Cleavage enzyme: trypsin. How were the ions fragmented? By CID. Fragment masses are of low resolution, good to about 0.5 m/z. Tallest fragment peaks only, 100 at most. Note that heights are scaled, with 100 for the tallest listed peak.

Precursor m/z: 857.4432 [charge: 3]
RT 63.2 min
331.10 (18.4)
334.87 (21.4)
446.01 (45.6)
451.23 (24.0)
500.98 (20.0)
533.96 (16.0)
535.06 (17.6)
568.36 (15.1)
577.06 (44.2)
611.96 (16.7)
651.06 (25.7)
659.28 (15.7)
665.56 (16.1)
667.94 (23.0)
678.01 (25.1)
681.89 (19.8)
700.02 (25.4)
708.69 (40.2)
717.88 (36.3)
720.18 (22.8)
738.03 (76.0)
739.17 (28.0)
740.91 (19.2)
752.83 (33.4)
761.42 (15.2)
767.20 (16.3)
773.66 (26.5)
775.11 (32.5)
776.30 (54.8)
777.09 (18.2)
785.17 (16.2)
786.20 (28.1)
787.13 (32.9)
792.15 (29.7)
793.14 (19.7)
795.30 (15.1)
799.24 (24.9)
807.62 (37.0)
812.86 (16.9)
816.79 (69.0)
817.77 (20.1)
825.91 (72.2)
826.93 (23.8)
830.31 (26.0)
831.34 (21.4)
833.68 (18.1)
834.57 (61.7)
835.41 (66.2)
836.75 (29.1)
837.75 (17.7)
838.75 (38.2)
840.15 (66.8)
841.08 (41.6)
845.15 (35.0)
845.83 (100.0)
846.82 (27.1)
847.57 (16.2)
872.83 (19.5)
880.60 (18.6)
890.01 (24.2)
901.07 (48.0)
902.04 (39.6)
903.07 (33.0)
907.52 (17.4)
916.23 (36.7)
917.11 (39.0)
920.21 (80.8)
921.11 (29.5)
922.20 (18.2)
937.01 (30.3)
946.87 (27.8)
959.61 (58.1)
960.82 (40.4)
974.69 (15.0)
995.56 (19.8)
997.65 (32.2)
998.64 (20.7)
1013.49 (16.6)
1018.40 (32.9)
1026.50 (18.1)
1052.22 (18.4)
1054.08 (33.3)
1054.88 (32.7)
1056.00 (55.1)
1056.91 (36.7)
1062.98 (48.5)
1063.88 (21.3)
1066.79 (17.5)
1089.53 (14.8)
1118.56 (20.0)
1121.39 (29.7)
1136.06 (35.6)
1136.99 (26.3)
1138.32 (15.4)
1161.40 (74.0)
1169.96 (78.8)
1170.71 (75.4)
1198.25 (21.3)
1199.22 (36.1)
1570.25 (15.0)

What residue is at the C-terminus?
Arginine [R].

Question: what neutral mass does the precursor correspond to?
Using (m/z − 1.00728) × 3, the mass is 2569.308 Da.

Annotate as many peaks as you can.
331.10 y3, 446.01 y4, 577.06 y5, 678.01 y6, 792.15 y7, 920.21 y9, 907.52 y18^2+, 1026.50 b10, 611.96 b12^2+, 717.88 b14^2+, 761.42 b15^2+, 825.91 b16^2+, 890.01 b18^2+, 946.87 b19^2+, 997.65 b20^2+, 1062.98 b21^2+, 1169.96 b23^2+, 659.28 b13-H2O^2+, 830.31 a8, 793.14 y7 iso1, 921.11 y9 iso1

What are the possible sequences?
DKITELGTPAPVLVSEGANTMDVGR (very high, 99%)

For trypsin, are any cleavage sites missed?
The missed-cleavage count is 1, with no cut after K2.

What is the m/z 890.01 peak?
That peak, m/z 890.01, is b18^2+: the first 18 residues (DKITELGTPAPVLVSEGA), charge 2+.